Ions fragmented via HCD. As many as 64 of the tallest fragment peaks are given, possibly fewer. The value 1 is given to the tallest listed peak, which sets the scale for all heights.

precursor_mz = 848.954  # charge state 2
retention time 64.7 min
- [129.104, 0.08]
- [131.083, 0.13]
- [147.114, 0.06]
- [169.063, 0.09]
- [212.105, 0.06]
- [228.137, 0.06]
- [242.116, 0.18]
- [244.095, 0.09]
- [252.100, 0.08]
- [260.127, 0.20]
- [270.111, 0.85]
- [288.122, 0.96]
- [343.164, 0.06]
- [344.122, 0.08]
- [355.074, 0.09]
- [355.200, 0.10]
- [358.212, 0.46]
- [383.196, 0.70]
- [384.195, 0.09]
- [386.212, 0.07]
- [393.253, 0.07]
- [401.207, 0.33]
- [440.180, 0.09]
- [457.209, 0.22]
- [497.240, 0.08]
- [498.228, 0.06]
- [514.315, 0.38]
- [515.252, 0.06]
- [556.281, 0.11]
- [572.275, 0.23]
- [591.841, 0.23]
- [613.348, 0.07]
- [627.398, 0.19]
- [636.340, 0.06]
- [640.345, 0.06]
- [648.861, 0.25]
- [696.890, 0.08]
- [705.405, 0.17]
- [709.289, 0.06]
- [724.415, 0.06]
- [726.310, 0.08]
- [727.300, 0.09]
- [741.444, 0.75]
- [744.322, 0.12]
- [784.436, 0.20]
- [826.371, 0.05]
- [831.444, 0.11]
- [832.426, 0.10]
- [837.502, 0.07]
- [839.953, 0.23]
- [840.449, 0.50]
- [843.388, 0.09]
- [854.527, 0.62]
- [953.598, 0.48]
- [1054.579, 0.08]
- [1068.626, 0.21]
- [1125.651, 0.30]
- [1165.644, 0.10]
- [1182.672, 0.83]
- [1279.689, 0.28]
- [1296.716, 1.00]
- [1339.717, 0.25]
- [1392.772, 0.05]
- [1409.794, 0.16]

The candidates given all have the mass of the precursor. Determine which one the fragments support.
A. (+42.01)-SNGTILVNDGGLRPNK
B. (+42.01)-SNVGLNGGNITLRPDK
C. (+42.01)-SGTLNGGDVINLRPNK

C
Matched fragment ions of the b and y series: 11 for A, 4 for B and 23 for C.

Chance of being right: 99%
Explained peaks: 1296.716 -> y12, 288.122 -> b3, 270.111 -> b3-H2O, 1182.672 -> y11, 741.444 -> y6, 383.196 -> b4-H2O, 854.527 -> y7, 840.449 -> parent-NH3(2+), 953.598 -> y8, 358.212 -> y3, 514.315 -> y4, 401.207 -> b4, 1125.651 -> y10, 1279.689 -> y12-NH3, 1339.717 -> b13, 648.861 -> y12(2+), 591.841 -> y11(2+), 839.953 -> parent-H2O(2+), 572.275 -> b6, 1068.626 -> y9, 260.127 -> a3, 784.436 -> y15(2+), 627.398 -> y5, 705.405 -> y13(2+), 1409.794 -> y13, 744.322 -> b8, 1165.644 -> y11-NH3, 843.388 -> b9, 727.300 -> b8-NH3, 169.063 -> b2-H2O, 129.104 -> y1-H2O, 726.310 -> b8-H2O, 497.240 -> b5-H2O, 344.122 -> int NGGD, 696.890 -> y13-NH3(2+), 837.502 -> y7-NH3, 498.228 -> b5-NH3, 724.415 -> y6-NH3, 147.114 -> y1, 228.137 -> int LN, 212.105 -> int PN, 515.252 -> b5, 640.345 -> y12-NH3(2+), 1392.772 -> y13-NH3, 826.371 -> b9-NH3